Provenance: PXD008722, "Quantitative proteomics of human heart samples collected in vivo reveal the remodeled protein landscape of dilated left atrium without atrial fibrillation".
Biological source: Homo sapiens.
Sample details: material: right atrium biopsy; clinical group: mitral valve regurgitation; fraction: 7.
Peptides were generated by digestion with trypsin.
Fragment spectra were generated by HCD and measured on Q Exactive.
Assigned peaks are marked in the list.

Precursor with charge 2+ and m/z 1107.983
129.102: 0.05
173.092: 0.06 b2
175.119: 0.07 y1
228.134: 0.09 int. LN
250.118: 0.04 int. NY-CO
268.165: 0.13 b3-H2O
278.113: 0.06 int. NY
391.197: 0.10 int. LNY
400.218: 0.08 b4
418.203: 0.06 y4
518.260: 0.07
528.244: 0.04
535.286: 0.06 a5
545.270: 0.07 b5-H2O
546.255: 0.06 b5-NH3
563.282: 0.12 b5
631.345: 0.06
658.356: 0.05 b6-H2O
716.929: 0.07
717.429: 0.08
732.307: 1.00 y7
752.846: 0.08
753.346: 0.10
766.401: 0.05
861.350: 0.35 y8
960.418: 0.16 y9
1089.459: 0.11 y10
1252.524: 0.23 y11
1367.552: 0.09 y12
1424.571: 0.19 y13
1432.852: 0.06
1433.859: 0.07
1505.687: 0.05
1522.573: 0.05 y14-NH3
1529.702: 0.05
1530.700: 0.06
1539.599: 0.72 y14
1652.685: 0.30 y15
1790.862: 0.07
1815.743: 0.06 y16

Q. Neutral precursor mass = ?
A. Taking the proton mass 1.00728 off the m/z and then multiplying by 2 gives 2213.951 Da.

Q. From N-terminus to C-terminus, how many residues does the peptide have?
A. Number of residues: 20.

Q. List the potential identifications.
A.
1. ATLNYLN[Deamidated]GDYEVEPGC[Carbamidomethyl]GGER, 99%

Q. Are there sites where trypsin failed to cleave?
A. No missed cleavages.

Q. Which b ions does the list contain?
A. b2, b4 and b5.

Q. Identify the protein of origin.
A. Adenylate cyclase type 5 (ADCY5, O95622), residues 609 to 628.

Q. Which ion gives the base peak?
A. The signal at m/z 732.307 is annotated y7: the last 7 residues (PGCGGER), charge 1+.